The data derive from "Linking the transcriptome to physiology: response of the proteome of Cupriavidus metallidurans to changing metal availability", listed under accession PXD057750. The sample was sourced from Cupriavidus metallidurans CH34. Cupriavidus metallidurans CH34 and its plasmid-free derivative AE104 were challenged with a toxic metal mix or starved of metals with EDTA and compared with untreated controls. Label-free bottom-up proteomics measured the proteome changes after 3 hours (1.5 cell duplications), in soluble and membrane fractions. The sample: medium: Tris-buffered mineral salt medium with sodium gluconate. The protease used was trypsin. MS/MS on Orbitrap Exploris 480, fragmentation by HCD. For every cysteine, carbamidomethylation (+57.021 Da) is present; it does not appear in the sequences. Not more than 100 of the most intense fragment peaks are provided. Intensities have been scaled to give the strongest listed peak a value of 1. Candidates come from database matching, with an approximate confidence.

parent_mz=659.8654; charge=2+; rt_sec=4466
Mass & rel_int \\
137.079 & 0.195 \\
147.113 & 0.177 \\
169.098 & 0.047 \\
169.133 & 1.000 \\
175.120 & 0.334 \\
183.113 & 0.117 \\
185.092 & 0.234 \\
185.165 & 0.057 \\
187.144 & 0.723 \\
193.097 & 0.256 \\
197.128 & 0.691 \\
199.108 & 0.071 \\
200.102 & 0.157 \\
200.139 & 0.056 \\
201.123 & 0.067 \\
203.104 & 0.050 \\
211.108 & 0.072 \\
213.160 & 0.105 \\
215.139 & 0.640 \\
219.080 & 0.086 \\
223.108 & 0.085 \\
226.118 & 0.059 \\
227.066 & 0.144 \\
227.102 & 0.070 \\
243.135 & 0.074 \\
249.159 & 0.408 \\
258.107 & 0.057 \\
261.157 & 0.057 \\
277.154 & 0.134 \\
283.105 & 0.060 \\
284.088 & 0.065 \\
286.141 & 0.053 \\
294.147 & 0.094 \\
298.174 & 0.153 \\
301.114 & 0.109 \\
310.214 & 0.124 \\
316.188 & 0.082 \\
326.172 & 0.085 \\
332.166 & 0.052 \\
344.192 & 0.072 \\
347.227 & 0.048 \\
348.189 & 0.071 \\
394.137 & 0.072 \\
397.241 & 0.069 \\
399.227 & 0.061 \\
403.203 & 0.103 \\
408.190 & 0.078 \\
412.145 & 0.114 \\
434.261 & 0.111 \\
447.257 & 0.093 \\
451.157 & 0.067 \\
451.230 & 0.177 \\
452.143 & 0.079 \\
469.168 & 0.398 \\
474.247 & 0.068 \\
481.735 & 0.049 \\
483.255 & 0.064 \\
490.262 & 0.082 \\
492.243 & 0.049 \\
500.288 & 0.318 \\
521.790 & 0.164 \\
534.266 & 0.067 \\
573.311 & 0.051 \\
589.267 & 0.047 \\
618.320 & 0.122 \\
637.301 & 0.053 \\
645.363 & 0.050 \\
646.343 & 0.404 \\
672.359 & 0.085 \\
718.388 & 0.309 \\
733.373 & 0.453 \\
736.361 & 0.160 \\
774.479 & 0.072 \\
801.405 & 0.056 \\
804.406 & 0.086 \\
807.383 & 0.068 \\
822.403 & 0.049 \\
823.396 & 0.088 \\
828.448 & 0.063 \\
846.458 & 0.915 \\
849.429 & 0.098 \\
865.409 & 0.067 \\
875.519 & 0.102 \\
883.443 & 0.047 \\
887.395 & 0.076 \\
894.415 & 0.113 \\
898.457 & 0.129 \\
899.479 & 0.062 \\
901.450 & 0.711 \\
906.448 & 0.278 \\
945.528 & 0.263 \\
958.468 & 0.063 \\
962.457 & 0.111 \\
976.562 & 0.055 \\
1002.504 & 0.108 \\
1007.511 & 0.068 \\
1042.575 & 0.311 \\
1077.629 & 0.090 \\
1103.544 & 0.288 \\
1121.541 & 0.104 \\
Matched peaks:
y1 147.11
a2 249.16
b2 277.15
int(LSP) 298.17
int(PVL) 310.21
y3 347.23
int(PVLS) 397.24
y4 434.26
y10^2 521.79
y6 646.34
y7 733.37
y8-18 828.45
y8 846.46
y9 945.53
y10 1042.58
Peptide: LYPVLSPDSTVK - 99%
Molecular formula: C61H99N13O19; Monoisotopic mass: 1317.7180 Da; Explained intensity: 24%; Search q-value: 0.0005; Protein match: Thiol:disulfide interchange protein (dsbC, Q1LIG4); Location: 163-174; Termini: one end was not made by the enzyme; Order not shown by the fragments: L1-Y2, P7-D8, T10-V11